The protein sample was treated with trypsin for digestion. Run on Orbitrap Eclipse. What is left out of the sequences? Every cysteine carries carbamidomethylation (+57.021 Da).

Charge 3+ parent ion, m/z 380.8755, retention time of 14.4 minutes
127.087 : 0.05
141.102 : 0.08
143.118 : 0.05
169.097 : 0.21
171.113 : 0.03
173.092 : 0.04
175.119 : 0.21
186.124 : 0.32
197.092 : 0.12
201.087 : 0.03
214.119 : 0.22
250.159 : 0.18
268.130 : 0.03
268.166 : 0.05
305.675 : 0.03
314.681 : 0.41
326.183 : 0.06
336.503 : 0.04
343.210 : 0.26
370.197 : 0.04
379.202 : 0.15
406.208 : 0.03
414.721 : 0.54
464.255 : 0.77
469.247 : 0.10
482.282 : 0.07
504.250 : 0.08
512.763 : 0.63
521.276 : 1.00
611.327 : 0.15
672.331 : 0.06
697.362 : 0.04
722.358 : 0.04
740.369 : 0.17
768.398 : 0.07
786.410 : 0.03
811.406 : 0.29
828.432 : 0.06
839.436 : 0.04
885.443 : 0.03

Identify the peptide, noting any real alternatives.
VNVAEERPAR, probability 99%

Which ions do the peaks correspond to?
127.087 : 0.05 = unassigned
141.102 : 0.08 = PA-CO internal
143.118 : 0.05 = VA-CO internal
169.097 : 0.21 = PA internal
171.113 : 0.03 = VA internal
173.092 : 0.04 = AE-CO internal
175.119 : 0.21 = y1
186.124 : 0.32 = a2
197.092 : 0.12 = b2-NH3
201.087 : 0.03 = AE internal
214.119 : 0.22 = b2
250.159 : 0.18 = y4++
268.130 : 0.03 = unassigned
268.166 : 0.05 = unassigned
305.675 : 0.03 = y5-H2O++
314.681 : 0.41 = y5++
326.183 : 0.06 = y3-NH3
336.503 : 0.04 = unassigned
343.210 : 0.26 = y3
370.197 : 0.04 = y6-H2O++
379.202 : 0.15 = y6++
406.208 : 0.03 = y7-NH3++
414.721 : 0.54 = y7++
464.255 : 0.77 = y8++
469.247 : 0.10 = unassigned
482.282 : 0.07 = y4-NH3
504.250 : 0.08 = unassigned
512.763 : 0.63 = y9-NH3++
521.276 : 1.00 = y9++
611.327 : 0.15 = y5-NH3
672.331 : 0.06 = unassigned
697.362 : 0.04 = unassigned
722.358 : 0.04 = unassigned
740.369 : 0.17 = y6-NH3
768.398 : 0.07 = unassigned
786.410 : 0.03 = unassigned
811.406 : 0.29 = y7-NH3
828.432 : 0.06 = y7
839.436 : 0.04 = unassigned
885.443 : 0.03 = unassigned

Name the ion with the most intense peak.
The ion y9++ gives the peak at m/z 521.276; it corresponds to the last 9 residues (NVAEERPAR), charge 2+.

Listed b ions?
b2.

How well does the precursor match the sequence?
The theoretical m/z is 380.8755, which gives an error of 0.0 ppm.

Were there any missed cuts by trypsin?
No, none.